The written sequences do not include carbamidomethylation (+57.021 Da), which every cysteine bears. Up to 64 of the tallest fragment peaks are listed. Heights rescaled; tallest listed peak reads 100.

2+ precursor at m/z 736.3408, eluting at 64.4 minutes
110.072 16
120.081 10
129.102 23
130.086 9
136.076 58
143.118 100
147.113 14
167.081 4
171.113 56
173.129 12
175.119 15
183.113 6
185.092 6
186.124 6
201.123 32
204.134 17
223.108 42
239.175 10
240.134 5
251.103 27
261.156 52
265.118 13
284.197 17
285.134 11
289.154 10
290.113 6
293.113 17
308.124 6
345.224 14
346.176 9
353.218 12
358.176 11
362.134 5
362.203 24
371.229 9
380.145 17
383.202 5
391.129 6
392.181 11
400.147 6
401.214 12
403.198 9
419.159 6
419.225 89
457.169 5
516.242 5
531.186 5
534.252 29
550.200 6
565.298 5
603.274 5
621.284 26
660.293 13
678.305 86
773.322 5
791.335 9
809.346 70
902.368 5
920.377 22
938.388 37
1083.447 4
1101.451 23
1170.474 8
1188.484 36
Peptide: GIISYEMGSDGTGGK
Chance of being right: 99%
Modifications: none | Chemical formula: C61H98N16O24S | Matched intensity: 84% | Species: Staphylococcus aureus | Precursor neutral mass: 1470.667 Da | Residues the ladder does not order: G1-I2
Labelled peaks:
129.102	y1-18
130.086	y1-17
136.076	imm Y
143.118	a2
147.113	y1
171.113	b2
173.129	internal IS-28
183.113	internal IS-18
186.124	y2-18
201.123	internal IS
204.134	y2
223.108	internal SY-28
251.103	internal SY
261.156	y3
265.118	internal YE-28
284.197	b3
293.113	internal YE
353.218	b4-18
362.134	internal SYE-18
362.203	y4
371.229	b4
380.145	internal SYE
391.129	internal MGSD
401.214	y5-18
419.225	y5
516.242	y6-18
534.252	y6
603.274	y7-18
621.284	y7
660.293	y8-18
678.305	y8
791.335	y9-18
809.346	y9
920.377	y10-18
938.388	y10
1083.447	y11-18
1101.451	y11
1170.474	y12-18
1188.484	y12

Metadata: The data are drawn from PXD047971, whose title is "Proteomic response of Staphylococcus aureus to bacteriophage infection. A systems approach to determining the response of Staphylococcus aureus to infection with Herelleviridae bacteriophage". Organism: Staphylococcus aureus. The sample: strain: SA191REV (sequence type 239); material: cells; medium: LB. Cleaved with trypsin. MS instrument: Q Exactive HF.